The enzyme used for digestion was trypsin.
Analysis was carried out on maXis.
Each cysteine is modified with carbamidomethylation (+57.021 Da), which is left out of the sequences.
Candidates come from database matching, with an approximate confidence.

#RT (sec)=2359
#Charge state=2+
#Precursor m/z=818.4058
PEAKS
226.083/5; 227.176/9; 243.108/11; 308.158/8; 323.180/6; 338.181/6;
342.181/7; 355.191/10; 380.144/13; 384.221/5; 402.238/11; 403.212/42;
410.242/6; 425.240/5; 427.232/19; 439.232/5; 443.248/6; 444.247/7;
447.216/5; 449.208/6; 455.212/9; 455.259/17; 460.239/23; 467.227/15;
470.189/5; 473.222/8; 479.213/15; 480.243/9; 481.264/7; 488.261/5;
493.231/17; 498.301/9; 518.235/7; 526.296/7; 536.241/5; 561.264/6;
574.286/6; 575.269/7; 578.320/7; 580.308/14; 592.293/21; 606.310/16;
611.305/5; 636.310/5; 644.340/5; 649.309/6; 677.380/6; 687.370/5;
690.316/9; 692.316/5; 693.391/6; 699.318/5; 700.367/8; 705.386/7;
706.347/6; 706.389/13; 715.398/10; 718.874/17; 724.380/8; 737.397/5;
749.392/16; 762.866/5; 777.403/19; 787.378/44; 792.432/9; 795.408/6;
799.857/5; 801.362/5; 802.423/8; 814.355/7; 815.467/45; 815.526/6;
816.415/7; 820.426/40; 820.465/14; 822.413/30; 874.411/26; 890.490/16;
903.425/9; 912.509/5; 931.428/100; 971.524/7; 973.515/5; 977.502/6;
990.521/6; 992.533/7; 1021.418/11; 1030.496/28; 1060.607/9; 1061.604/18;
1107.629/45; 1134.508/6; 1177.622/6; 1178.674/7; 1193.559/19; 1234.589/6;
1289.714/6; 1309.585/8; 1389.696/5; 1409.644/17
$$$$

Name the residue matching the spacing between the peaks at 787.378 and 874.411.
A residue mass of 87.032, that of serine (S), matches the observed gap of 87.033.

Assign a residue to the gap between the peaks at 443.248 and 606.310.
A gap of 163.062 fits tyrosine (Y), residue mass 163.063.

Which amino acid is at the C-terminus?
Arginine (R)

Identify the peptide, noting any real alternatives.
IITDYVGSPATDPMR, probability 0.99

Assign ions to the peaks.
y9 931.43, y7 787.38, y3 403.21, y10 1030.50, y8 874.41, y11 1193.56, y13 1409.64, int ITDY 493.23, b5 606.31, int TDYV 479.21, int TDY 380.14, b2 227.18, y6 690.32, y4 518.24, b6 705.39, a5 578.32, b4 443.25, b6-H2O 687.37, b4-H2O 425.24

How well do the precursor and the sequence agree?
Compared with the calculated m/z (818.4060), the error amounts to -0.2 ppm.